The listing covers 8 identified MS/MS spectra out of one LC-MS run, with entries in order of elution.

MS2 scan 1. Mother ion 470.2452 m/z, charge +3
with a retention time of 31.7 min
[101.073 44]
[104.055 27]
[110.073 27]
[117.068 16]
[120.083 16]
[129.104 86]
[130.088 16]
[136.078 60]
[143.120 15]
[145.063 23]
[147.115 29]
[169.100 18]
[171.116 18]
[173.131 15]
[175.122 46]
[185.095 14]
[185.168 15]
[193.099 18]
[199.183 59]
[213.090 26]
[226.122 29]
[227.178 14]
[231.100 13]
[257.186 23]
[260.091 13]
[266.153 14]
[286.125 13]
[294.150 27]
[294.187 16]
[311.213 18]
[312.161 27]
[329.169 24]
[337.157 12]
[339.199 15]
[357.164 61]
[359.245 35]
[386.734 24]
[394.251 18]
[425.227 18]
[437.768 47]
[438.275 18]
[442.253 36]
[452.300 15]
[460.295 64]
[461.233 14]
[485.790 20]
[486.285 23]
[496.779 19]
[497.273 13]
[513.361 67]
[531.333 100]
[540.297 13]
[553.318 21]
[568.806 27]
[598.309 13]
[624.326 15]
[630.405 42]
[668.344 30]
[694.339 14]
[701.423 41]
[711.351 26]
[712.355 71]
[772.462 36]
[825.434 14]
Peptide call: GSQGSGYAGMPIKR
Posterior probability: 0.99
Could also be: none
Intensity explained: 27% | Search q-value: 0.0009 | From protein: tRNA(Ile)-lysidine synthase (tilS, A0A1D2LGT6) | Order not fixed by the main ion series: G1-S2, G6-Y7, G9-M10, P11-K13
Identified fragments: 101.07 (Q immonium) | 104.06 (M immonium) | 117.07 (a2+) | 136.08 (Y immonium) | 145.06 (b2+) | 175.12 (y1+) | 257.19 (y4++) | 386.73 (y7++) | 496.78 (y9++) | 513.36 (y4+) | 540.30 (y10++) | 568.81 (y11++) | 624.33 (y12-NH3++) | 701.42 (y6+) | 772.46 (y7+)

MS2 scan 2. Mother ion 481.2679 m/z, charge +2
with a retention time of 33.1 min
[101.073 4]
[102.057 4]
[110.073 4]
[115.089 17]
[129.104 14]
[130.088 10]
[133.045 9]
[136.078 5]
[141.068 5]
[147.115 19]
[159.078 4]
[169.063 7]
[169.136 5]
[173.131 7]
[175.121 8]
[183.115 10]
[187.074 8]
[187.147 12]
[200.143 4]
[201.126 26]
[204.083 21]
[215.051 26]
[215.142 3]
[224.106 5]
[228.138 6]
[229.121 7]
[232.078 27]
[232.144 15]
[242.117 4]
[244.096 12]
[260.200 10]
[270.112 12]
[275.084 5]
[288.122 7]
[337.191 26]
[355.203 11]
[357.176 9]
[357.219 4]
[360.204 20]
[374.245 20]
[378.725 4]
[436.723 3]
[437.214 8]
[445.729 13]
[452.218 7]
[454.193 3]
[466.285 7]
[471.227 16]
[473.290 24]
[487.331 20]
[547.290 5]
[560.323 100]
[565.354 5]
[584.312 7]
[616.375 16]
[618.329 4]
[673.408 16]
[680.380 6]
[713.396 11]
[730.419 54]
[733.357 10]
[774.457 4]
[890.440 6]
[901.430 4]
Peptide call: EGTISLQGR with an M+1 precursor
Posterior probability: 0.90
Could also be: none
Intensity explained: 30% | Order not fixed by the main ion series: E1-G2
Identified fragments: 101.07 (Q immonium) | 102.06 (a1+) | 159.08 (a2+) | 169.06 (b2-H2O+) | 175.12 (y1+) | 187.07 (b2+) | 232.14 (y2+) | 270.11 (b3-H2O+) | 288.12 (b3+) | 360.20 (y3+) | 378.73 (y7-H2O++) | 473.29 (y4+) | 560.32 (y5+) | 673.41 (y6+) | 774.46 (y7+)
Probably mixed in: AC[Carbamidomethyl]NELNIK, charge 2, m/z 481.25; its peaks: 147.12 (y1+) | 232.08 (b2+) | 260.20 (y2+) | 374.25 (y3+) | 487.33 (y4+) | 616.38 (y5+) | 730.42 (y6+)

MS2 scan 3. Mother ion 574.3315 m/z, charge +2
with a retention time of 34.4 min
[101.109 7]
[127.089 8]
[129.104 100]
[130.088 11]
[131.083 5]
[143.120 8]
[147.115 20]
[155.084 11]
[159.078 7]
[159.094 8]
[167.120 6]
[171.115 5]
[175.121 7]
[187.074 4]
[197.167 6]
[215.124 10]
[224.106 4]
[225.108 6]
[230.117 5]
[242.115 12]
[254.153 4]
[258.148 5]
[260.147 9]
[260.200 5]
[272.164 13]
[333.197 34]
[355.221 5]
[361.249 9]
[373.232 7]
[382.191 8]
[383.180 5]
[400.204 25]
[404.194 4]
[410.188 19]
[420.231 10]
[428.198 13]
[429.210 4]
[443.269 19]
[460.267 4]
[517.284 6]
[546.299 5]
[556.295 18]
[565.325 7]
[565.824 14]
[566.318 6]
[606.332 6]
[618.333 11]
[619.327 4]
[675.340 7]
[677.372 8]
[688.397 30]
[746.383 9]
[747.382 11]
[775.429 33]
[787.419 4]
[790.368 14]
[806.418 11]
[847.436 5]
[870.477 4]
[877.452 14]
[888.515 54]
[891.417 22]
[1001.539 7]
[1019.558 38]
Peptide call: KMLSPTETLK
Posterior probability: 0.99
Could also be: none
Intensity explained: 44% | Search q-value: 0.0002 | Order not fixed by the main ion series: P5-E7
Identified fragments: 101.11 (a1+) | 129.10 (y1-H2O+) | 130.09 (y1-NH3+) | 147.12 (y1+) | 260.15 (b2+) | 260.20 (y2+) | 355.22 (b3-H2O+) | 361.25 (y3+) | 373.23 (b3+) | 460.27 (b4+) | 565.33 (precursor-H2O++) | 688.40 (y6+) | 775.43 (y7+) | 787.42 (b7+) | 888.52 (y8+) | 1001.54 (b9+) | 1019.56 (y9+)
Probably mixed in: SALAEAYPQAK, charge 2, m/z 574.81; its peaks: 159.08 (b2+) | 272.16 (b3+) | 443.27 (y4+) | 606.33 (y5+) | 677.37 (y6+) | 806.42 (y7+) | 877.45 (y8+)

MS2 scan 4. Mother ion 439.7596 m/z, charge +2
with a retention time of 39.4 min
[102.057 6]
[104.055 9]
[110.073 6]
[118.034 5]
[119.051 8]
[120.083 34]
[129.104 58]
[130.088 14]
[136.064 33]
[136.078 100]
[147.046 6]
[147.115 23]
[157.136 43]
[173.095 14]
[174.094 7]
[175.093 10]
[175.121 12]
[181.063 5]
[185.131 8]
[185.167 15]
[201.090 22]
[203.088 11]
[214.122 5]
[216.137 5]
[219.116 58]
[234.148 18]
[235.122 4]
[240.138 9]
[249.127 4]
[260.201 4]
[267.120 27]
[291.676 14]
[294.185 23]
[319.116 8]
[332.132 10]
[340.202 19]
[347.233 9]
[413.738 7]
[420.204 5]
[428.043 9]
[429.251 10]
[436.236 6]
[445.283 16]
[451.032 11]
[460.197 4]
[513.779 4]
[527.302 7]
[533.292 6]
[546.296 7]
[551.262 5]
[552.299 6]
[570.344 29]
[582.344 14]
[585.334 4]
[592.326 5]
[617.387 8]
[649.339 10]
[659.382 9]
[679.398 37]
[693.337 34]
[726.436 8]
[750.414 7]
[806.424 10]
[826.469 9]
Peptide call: KDIIDFK
Posterior probability: 0.90
Could also be: none
Intensity explained: 12% | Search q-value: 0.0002 | Order not fixed by the main ion series: D2-D5
Identified fragments: 120.08 (F immonium) | 130.09 (y1-NH3+) | 147.12 (y1+) | 216.14 (a2+) | 294.19 (y2+) | 585.33 (b5+) | 750.41 (y6+)

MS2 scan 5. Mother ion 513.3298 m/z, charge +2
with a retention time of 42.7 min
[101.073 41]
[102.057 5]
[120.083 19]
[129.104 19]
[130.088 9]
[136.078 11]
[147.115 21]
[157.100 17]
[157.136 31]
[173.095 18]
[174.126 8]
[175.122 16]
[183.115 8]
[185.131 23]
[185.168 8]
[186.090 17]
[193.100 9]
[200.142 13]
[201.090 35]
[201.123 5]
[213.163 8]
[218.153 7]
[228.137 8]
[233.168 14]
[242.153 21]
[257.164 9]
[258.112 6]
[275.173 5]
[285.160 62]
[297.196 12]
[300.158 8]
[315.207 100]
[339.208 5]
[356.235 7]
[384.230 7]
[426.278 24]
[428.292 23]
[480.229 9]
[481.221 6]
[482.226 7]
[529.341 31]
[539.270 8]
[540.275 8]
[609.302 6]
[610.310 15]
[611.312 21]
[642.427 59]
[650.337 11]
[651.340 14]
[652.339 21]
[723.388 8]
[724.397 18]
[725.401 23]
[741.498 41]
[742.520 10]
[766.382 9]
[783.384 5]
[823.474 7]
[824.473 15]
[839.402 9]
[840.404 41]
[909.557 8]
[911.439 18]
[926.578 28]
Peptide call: VGQVLTLPAK
Posterior probability: 0.99
Could also be: none
Intensity explained: 52% | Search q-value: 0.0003 | Order not fixed by the main ion series: none
Identified fragments: 101.07 (Q immonium) | 129.10 (a2+) | 130.09 (y1-NH3+) | 147.12 (y1+) | 157.10 (b2+) | 185.17 (int(VL-CO)) | 186.09 (int(GQ)) | 200.14 (y2-H2O+) | 213.16 (int(VL)) | 218.15 (y2+) | 228.14 (int(QV)) | 257.16 (a3+) | 285.16 (b3+) | 297.20 (y3-H2O+) | 315.21 (y3+) | 356.24 (a4+) | 384.23 (b4+) | 426.28 (y8-H2O++) | 428.29 (y4+) | 529.34 (y5+) | 642.43 (y6+) | 741.50 (y7+) | 909.56 (y9-NH3+) | 926.58 (y9+)

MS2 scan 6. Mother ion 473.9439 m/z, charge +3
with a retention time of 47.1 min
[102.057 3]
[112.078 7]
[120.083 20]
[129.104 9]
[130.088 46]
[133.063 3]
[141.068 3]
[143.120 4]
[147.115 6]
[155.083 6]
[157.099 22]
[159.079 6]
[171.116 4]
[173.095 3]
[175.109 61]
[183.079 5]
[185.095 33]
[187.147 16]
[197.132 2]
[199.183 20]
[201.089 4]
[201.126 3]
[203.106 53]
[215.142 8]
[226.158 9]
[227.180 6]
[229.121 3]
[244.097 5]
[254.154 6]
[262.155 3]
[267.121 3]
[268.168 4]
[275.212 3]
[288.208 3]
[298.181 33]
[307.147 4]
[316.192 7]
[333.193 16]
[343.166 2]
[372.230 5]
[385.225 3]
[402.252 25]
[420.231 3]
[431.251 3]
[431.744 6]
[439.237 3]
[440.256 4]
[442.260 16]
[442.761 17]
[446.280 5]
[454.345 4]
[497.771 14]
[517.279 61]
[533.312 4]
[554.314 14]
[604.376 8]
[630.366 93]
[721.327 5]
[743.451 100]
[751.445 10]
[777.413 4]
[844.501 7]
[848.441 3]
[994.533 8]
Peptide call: KLVLFDGNSLASR
Posterior probability: 0.90
Could also be: none
Intensity explained: 6% | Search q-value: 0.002 | From protein: DNA polymerase I (polA, A0A1D2LXK9) | Order not fixed by the main ion series: K1-L4, F5-N8, S12-R13
Identified fragments: 120.08 (F immonium) | 262.16 (y2+) | 333.19 (y3+) | 446.28 (y4+) | 454.35 (b4+) | 533.31 (y5+)
Probably mixed in: TTLLDNLR, charge 2, m/z 473.28; its peaks: 203.11 (b2+) | 288.21 (y2+) | 316.19 (b3+) | 402.25 (y3+) | 517.28 (y4+) | 630.37 (y5+) | 743.45 (y6+) | 844.50 (y7+)

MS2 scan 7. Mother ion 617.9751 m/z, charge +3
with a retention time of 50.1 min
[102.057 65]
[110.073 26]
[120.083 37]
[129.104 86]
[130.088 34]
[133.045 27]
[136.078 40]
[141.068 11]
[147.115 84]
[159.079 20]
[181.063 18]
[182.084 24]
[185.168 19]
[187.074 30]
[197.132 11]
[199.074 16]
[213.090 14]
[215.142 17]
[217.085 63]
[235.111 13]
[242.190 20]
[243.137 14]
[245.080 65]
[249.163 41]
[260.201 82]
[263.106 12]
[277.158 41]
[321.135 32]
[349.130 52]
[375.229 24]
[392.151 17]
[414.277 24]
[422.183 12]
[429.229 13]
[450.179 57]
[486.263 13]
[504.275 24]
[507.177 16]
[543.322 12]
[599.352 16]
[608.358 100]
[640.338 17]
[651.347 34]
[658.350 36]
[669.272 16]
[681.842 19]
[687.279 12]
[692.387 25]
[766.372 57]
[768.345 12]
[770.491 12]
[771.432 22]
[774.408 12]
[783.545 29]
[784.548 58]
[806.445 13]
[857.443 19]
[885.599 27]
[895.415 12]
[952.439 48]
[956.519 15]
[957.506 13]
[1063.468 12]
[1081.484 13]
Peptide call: DELKTALEGEDFEDIK
Posterior probability: 0.99
Could also be: none
Intensity explained: 49% | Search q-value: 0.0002 | From protein: Chaperone protein DnaK (dnaK, A0A1D2KP24) | Order not fixed by the main ion series: D1-E2, L3-K4, T5-A6
Identified fragments: 102.06 (E immonium) | 120.08 (F immonium) | 129.10 (y1-H2O+) | 130.09 (y1-NH3+) | 147.12 (y1+) | 217.09 (a2+) | 242.19 (y2-H2O+) | 245.08 (b2+) | 260.20 (y2+) | 375.23 (y3+) | 392.15 (int(EDF)) | 414.28 (int(LKTA)) | 486.26 (b4+) | 504.28 (y4+) | 507.18 (int(DFED)) | 640.34 (b6-H2O+) | 651.35 (y5+) | 658.35 (b6+) | 766.37 (y6+) | 771.43 (b7+) | 895.42 (y7+) | 952.44 (y8+) | 957.51 (b9+) | 1063.47 (y9-H2O+) | 1081.48 (y9+)

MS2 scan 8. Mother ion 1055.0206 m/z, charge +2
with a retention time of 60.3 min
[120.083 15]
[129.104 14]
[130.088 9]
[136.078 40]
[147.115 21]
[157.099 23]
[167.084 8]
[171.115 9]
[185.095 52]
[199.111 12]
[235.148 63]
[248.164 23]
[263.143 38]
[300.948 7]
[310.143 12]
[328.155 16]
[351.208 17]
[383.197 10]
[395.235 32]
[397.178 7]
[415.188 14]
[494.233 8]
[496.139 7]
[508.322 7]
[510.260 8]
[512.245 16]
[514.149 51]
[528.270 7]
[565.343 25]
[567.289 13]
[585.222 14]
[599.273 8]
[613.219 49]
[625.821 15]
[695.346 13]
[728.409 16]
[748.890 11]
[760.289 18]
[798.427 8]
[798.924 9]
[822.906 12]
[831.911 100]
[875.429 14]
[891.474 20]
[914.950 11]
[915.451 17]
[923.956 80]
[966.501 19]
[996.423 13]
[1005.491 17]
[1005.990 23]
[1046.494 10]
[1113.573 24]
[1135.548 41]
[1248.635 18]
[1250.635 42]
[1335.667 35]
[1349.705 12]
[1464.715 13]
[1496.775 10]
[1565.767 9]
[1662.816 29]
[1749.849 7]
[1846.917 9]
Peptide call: VYPSPTESIEDYYGLFTK
Posterior probability: 0.99
Could also be: none
Intensity explained: 71% | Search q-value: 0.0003 | Order not fixed by the main ion series: E10-D11
Identified fragments: 120.08 (F immonium) | 129.10 (y1-H2O+) | 130.09 (y1-NH3+) | 136.08 (Y immonium) | 147.12 (y1+) | 157.10 (int(PS-CO)) | 167.08 (int(PS-H2O)) | 171.12 (int(GL)) | 185.10 (int(PS)) | 199.11 (int(PT)) | 235.15 (a2+) | 248.16 (y2+) | 263.14 (b2+) | 310.14 (int(PTE-H2O)) | 328.16 (int(PTE)) | 383.20 (int(PSPT)) | 395.24 (y3+) | 415.19 (int(SPTE)) | 508.32 (y4+) | 512.25 (int(PSPTE)) | 565.34 (y5+) | 599.27 (int(PSPTES)) | 728.41 (y6+) | 822.91 (y14-H2O++) | 831.91 (y14++) | 875.43 (y15++) | 891.47 (y7+) | 914.95 (y16-H2O++) | 915.45 (y16-NH3++) | 923.96 (y16++) | 1005.49 (y17++) | 1005.99 (y17++ iso1) | 1135.55 (y9+) | 1248.64 (y10+) | 1335.67 (y11+) | 1464.72 (y12+) | 1565.77 (y13+) | 1662.82 (y14+) | 1749.85 (y15+) | 1846.92 (y16+)

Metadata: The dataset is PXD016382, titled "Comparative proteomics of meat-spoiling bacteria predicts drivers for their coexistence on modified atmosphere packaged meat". Sample conditions: material: bacterial cells; medium: meat simulation medium; time: exponential growth phase. Proteins were subjected to digestion with trypsin. Acquisition: HCD on Q Exactive HF-X.